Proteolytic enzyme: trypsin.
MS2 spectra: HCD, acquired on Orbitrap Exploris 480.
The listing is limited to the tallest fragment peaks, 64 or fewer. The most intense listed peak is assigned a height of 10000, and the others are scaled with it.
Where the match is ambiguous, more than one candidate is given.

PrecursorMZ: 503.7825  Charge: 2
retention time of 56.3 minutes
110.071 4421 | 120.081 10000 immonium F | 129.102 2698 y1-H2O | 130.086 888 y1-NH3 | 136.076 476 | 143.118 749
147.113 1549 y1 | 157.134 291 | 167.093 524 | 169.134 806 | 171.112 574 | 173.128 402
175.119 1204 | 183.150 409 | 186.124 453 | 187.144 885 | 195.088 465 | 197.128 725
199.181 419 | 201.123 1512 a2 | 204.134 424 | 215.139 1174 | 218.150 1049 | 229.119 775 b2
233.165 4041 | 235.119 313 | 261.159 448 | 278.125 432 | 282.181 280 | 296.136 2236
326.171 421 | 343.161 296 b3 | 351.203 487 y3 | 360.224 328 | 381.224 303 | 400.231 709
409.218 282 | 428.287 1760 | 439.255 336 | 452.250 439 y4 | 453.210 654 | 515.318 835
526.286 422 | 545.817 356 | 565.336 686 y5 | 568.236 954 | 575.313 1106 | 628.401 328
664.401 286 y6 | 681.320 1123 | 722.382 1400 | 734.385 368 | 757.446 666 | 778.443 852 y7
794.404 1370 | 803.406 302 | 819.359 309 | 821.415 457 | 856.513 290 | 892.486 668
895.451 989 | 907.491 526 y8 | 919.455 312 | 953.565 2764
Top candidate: VENVLTGFK
Match confidence: 0.98
Mods: none; Calculated mass: 1005.5495 Da; Error: +0.9 ppm; Explained intensity: 33%; Stretches of unproven order: G7-F8